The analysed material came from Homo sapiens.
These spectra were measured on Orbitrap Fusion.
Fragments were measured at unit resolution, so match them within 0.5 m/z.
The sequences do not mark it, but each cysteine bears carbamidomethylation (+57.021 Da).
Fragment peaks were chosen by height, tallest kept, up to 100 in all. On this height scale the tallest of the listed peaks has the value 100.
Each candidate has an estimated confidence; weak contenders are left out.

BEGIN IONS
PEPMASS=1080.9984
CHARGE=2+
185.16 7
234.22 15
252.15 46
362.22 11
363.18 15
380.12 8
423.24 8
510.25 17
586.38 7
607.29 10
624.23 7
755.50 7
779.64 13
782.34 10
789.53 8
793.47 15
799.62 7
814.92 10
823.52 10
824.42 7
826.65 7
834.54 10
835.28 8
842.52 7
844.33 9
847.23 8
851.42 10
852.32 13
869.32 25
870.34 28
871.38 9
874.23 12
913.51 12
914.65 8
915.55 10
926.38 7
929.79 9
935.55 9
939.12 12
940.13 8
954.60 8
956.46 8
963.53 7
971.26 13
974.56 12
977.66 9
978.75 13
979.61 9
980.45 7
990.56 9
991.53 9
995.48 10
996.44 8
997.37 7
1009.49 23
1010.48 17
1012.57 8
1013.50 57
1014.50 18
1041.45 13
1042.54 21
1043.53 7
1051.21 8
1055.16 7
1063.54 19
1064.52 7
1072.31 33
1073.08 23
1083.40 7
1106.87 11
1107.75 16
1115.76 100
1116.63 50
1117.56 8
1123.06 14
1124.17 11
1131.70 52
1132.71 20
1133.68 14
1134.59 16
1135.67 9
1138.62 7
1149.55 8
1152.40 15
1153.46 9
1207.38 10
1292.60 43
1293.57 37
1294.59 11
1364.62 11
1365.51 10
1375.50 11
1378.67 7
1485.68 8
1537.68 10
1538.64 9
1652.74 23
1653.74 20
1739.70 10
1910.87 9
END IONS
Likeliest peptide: unknown
Observed mass: 2159.982 Da